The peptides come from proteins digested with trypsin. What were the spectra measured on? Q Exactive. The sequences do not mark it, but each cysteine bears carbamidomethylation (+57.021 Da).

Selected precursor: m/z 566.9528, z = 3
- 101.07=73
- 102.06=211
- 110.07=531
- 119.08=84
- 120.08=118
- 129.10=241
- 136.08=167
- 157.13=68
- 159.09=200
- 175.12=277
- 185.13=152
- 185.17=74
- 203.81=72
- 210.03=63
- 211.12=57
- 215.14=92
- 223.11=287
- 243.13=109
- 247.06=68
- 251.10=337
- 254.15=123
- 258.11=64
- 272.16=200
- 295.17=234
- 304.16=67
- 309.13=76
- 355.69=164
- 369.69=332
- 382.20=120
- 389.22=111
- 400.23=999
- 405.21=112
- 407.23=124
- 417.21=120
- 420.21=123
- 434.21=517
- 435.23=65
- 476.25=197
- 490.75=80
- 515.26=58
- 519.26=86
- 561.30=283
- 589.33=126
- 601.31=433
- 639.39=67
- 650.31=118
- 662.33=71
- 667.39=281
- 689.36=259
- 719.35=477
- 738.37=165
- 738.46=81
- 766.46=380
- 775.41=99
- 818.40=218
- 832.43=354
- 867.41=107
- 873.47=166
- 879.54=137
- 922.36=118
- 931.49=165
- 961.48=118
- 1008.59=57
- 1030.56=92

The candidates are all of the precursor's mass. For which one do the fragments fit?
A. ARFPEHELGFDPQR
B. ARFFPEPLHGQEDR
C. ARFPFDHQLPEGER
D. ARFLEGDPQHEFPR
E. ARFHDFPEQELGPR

Candidate A.

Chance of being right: 99%
Matched peaks: 175.12 -> y1+ +R; 400.23 -> y3+ +PQ; 515.26 -> y4+ +D; 662.33 -> y5+ +F; 719.35 -> y6+ +G; 832.43 -> y7+ +L; 961.48 -> y8+ +E; 601.31 -> b5+; 738.37 -> b6+ +H; 369.69 -> b6++; 867.41 -> b7+ +E; 434.21 -> b7++; 490.75 -> b8++ +L; 519.26 -> b9++ +G; 650.31 -> b11++ +FD; 211.12 -> b2-NH3+; 215.14 -> int. EL-CO; 243.13 -> int. EL; 101.07 -> immonium Q; 102.06 -> immonium E; 110.07 -> immonium H; 120.08 -> immonium F